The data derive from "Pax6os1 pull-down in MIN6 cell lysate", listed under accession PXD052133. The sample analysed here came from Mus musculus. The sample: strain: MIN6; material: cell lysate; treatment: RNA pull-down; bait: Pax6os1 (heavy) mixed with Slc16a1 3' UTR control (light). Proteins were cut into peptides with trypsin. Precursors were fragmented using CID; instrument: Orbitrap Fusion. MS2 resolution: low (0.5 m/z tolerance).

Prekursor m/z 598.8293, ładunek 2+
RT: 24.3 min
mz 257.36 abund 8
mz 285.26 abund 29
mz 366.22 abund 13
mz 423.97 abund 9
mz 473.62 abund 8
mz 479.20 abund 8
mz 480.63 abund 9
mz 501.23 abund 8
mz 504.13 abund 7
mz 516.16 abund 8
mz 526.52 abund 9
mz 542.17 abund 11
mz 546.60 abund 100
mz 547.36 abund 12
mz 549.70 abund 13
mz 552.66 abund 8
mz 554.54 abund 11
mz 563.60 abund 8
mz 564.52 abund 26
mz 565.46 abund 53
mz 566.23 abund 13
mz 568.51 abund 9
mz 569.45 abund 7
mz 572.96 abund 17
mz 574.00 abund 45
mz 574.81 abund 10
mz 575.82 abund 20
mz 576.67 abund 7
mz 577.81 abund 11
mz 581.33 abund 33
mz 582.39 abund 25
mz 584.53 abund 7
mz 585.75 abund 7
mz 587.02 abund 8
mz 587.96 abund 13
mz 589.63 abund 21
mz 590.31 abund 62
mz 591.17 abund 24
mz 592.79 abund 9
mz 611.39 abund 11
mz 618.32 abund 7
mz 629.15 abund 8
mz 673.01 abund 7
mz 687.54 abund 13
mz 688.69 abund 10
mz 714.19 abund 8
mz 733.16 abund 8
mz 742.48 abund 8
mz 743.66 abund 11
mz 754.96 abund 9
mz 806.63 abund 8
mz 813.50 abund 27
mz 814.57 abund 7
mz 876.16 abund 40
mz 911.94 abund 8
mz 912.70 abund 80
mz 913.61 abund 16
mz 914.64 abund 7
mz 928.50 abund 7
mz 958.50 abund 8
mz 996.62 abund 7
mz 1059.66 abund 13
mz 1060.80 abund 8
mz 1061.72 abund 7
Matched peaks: 257.36 [a2], 285.26 [b2], 366.22 [b3-H2O], 542.17 [y5], 568.51 [b5], 590.31 [p-H2O(2+)], 611.39 [y6-H2O], 742.48 [y7], 813.50 [y8], 814.57 [y8 isotope], 912.70 [y9], 913.61 [y9 isotope], 1059.66 [y10], 1060.80 [y10 isotope]
Best candidate: HFVALSTNTAK(+8) 99%
Modifications: a heavy SILAC label on K11
Elemental formula: C47[13C]6H85N13[15N]2O16
Error: -0.0 ppm
Matched intensity: 29%
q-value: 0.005